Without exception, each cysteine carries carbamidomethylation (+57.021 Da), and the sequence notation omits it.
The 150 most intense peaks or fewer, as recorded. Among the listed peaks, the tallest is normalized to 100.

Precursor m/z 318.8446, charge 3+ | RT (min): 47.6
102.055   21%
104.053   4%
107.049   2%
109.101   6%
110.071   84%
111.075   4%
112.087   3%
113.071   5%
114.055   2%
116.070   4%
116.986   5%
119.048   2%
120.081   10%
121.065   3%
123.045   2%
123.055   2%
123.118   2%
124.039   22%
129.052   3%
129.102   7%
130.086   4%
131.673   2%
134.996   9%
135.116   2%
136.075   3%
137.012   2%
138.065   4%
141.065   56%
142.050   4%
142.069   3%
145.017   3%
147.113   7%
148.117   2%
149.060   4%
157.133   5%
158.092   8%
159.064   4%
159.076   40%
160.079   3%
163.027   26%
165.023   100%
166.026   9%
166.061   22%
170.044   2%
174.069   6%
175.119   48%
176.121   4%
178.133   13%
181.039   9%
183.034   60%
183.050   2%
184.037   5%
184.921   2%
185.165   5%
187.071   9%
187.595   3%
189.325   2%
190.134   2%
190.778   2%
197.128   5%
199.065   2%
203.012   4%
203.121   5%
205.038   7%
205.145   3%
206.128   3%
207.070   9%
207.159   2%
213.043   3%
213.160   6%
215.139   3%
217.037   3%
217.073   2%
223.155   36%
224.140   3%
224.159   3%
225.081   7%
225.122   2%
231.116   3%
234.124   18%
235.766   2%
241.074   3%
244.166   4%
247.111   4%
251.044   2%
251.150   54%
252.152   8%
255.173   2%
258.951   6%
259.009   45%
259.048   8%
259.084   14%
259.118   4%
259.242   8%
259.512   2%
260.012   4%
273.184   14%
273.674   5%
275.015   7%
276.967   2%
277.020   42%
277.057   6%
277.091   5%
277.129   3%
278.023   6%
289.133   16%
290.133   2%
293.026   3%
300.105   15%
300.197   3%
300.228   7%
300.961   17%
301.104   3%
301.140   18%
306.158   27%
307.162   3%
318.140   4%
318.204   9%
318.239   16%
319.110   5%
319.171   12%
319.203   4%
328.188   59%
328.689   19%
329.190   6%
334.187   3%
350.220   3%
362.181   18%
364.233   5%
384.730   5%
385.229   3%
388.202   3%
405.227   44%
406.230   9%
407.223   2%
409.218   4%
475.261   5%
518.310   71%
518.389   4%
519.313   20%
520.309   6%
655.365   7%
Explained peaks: 175.119: y1+; 306.158: y2+; 405.227: y3+; 518.310: y4+; 655.365: y5+; 328.188: y5++; 384.730: y6++; 187.071: b2+; 158.092: y1-NH3+; 289.133: y2-NH3+; 388.202: y3-NH3+; 159.076: a2+; 350.220: internal HIV; 364.233: internal LHI; 102.055: Imm-E; 104.053: Imm-M; 110.071: Imm-H; 112.087: Imm-R-NH3; 111.075: Imm-H isotope; 160.079: a2+ isotope; 176.121: y1+ isotope; 290.133: y2-NH3+ isotope; 307.162: y2+ isotope; 328.689: y5++ isotope; 329.190: y5++ 2nd isotope; 385.229: y6++ isotope; 406.230: y3+ isotope; 519.313: y4+ isotope
Peptide call: GELHIVMR [high, 99%]
Mods: none; Monoisotopic mass: 953.5117 Da; Explained intensity: 34%; Cleavages seen: 6 of 7; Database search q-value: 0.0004; Measured neutral mass: 953.512 Da; Order taken from the database: G1-E2

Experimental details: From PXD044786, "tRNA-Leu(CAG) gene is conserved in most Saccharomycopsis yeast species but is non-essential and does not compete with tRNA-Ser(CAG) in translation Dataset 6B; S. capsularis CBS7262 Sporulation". Organism(s): Saccharomycopsis capsularis. Digestion enzyme: trypsin. The instrument in this experiment was Q Exactive; ions were fragmented by HCD.